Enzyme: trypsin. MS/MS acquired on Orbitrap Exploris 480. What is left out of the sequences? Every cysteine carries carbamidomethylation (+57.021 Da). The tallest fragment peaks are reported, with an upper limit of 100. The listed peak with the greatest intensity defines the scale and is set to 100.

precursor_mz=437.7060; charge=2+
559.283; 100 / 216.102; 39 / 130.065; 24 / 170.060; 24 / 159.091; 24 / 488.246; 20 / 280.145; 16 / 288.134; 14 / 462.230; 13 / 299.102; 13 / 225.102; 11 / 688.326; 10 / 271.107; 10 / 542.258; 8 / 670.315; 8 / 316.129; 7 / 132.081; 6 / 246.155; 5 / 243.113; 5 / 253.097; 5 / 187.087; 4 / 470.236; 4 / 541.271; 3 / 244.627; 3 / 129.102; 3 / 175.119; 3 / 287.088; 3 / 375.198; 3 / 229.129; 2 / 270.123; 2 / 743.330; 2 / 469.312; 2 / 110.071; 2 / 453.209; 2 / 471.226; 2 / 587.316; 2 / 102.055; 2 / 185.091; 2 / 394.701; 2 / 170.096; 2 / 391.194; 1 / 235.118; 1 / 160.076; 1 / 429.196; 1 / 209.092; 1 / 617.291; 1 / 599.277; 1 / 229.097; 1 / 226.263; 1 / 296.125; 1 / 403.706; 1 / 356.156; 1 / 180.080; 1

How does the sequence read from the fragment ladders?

The 2+ precursor ion, m/z 437.7060, has neutral mass 873.397 Da.

We read the y series from the C-terminus, starting from water plus a proton (19.018):
y2 246.155: +227.137 = a gap that could be A + R, or L/I + N, or Q + V
y3 375.198: +129.043 = E
y4 462.230: +87.032 = S
y5 559.283: +97.053 = P
y6 688.326: +129.043 = E
The gap from the last y ion to the whole peptide (MH+) is 186.08, which corresponds to W

From these steps alone: WEPSE[gap 227.137].

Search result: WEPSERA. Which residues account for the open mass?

227.137 = RA (calculated 227.138)
The peptide's calculated mass is 873.398 Da.

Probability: 99%
Peak labels: 246.16 y2; 375.20 y3; 462.23 y4; 559.28 y5; 280.15 y5++; 688.33 y6; 316.13 b2; 229.13 y2-NH3; 541.27 y5-H2O; 542.26 y5-NH3; 670.32 y6-H2O; 288.13 a2; 429.20 prec-NH3++; 185.09 internal PS; 470.24 internal PSER; 102.06 imm(E); 159.09 imm(W)